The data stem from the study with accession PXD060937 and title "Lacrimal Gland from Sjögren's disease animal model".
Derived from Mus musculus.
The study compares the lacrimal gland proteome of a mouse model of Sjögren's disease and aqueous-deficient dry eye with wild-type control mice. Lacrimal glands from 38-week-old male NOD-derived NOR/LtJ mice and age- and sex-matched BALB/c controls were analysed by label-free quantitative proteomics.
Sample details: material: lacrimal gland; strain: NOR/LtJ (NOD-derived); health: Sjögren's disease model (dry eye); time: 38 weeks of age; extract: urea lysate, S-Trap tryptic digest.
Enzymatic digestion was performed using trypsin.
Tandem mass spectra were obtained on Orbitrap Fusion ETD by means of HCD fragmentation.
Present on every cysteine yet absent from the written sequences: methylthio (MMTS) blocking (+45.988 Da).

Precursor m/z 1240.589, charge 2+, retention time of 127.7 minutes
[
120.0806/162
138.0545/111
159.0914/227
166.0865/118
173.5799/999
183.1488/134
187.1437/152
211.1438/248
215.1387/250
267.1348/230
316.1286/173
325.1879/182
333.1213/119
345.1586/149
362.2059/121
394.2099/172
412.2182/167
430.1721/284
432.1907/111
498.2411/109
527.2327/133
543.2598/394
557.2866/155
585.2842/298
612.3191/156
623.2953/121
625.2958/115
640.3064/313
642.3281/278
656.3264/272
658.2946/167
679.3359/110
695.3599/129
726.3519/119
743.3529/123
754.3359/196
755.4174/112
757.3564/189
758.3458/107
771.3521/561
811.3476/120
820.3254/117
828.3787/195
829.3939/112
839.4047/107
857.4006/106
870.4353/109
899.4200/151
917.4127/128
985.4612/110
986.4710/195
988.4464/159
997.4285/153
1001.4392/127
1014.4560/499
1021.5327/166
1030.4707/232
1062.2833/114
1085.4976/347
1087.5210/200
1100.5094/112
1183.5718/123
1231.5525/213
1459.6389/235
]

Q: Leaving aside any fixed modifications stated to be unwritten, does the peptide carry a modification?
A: No, none to report.

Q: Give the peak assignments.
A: b6 = 771.3521; b8 = 1014.4560; internal PLSNM = 543.2598; b9 = 1085.4976; b5 = 640.3064; internal PLMGW = 585.2842; b3 = 430.1721; internal PLSNMV = 642.3281; internal PLMGWA = 656.3264; b13 = 1459.6389; y2 = 267.1348; immonium W = 159.0914; b6-NH3 = 754.3359; b7 = 828.3787; internal NPL = 325.1879; b2 = 316.1286; internal PLSN = 412.2182; y9 = 1021.5327; immonium F = 120.0806; a5 = 612.3191; b8-NH3 = 997.4285; internal WAS = 345.1586; b4 = 527.2327; a6 = 743.3529; y3-H2O = 362.2059; b7-NH3 = 811.3476; internal SNM = 333.1213; y1 = 166.0865; internal SNMV = 432.1907

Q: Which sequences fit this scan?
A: WENPLMGWASTADPLSNMVLTF, 99%

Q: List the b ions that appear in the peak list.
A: b2, b3, b4, b5, b6, b7, b8, b9 and b13.

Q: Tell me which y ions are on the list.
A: y1, y2 and y9.